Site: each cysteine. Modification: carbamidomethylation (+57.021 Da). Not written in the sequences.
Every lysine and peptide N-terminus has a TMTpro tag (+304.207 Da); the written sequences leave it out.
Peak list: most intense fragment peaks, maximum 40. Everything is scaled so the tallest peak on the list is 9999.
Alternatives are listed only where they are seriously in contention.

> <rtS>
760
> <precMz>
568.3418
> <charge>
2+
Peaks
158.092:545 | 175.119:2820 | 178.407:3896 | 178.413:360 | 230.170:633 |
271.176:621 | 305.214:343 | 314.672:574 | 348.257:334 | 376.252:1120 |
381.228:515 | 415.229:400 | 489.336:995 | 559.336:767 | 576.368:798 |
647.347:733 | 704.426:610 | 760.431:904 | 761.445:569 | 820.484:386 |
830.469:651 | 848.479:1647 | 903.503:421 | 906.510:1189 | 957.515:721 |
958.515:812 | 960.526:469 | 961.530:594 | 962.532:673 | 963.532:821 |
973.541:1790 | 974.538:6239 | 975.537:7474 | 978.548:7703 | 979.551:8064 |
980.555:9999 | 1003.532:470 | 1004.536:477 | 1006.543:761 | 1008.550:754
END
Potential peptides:
- ALSQGSLR (confidence 99%)
Modifications: only the fixed ones | Elemental formula: C42[13C]7H87N13[15N]2O15 | Calculated mass: 1134.6682 Da | Precursor mass error: +0.8 ppm | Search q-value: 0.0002 | Termini: one end was not made by the enzyme | Residues whose order the peaks leave open: none
Assignments: 158.092 y1-NH3, 175.119 y1, 271.176 y2-NH3, 305.214 intact tag, 348.257 a1, 376.252 b1, 415.229 y4-NH3, 489.336 b2, 559.336 precursor-H2O++, 576.368 b3, 647.347 y6, 704.426 b4, 760.431 y7, 761.445 b5, 820.484 a6, 830.469 b6-H2O, 848.479 b6

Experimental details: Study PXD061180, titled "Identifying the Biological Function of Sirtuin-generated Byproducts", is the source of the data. In terms of species, the sample is from Homo sapiens. Sample conditions: strain: HCT116; material: cell lysate; extract: soluble fraction after 48-58 °C heat gradient; multiplexed treatments: water control, O-acetyl-ADP-ribose, ADP-ribose, nicotinamide, NAD, AMP (1 mM each). The protease here was trypsin. Mass spectrometer: Orbitrap Fusion Lumos. Fragmentation method: HCD.